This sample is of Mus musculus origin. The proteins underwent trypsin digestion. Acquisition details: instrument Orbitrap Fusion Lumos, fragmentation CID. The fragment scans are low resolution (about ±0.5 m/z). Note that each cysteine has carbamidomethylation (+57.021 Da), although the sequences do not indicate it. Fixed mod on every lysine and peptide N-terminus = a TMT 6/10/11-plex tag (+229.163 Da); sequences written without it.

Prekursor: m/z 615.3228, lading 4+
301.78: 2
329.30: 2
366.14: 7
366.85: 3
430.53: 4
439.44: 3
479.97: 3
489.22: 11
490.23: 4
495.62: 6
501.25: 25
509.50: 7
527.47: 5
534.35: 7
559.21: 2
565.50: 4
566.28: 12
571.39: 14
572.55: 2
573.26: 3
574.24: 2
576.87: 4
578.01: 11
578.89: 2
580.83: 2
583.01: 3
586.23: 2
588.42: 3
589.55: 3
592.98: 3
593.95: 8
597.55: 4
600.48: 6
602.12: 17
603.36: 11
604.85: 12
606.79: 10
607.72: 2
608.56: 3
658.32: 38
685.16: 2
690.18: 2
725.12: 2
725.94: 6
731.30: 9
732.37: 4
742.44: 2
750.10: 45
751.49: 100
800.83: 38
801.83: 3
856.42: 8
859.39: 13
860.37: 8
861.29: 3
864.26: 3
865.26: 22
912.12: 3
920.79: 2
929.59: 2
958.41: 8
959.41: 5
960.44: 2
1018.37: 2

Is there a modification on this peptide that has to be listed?
No modification to report.

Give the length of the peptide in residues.
23 residues in total.

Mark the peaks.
{"y12^2": 566.28, "y6": 731.30, "y6 13C": 732.37, "y17^2 or b15^2": 800.83, "y8": 859.39, "y8 13C": 860.37, "y18^2": 865.26}

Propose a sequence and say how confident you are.
EAEGLERQAGGGGTGGAQLMALR (confident, 99%)